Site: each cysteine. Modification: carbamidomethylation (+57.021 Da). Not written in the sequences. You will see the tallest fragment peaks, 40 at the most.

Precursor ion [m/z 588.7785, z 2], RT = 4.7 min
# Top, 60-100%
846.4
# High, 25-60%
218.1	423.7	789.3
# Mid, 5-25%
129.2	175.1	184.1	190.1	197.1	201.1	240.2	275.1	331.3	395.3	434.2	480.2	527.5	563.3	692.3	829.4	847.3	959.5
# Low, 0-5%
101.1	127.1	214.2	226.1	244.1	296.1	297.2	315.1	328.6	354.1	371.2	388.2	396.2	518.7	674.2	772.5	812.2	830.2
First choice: GCLGPEEMKR (0.99)
Mods: only the fixed ones; Molecular formula: C47H81N15O16S2; Precursor error: -0.2 ppm; Backbone bonds with an ion: 7 of 9; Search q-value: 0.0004; Observed mass: 1175.542 Da
Assignments: 175.1 -> y1; 190.1 -> a2; 218.1 -> b2; 388.2 -> b4; 395.3 -> y6 2+; 423.7 -> y7 2+; 434.2 -> y3; 480.2 -> y8 2+; 563.3 -> y4; 692.3 -> y5; 789.3 -> y6; 829.4 -> y7-NH3; 830.2 -> y7-NH3 M+1; 846.4 -> y7; 847.3 -> y7 M+1; 959.5 -> y8

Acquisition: The protein sample was treated with trypsin for digestion. The mass spectrometer used for acquisition was Orbitrap Fusion Lumos. Fragment m/z values are accurate only to about 0.5.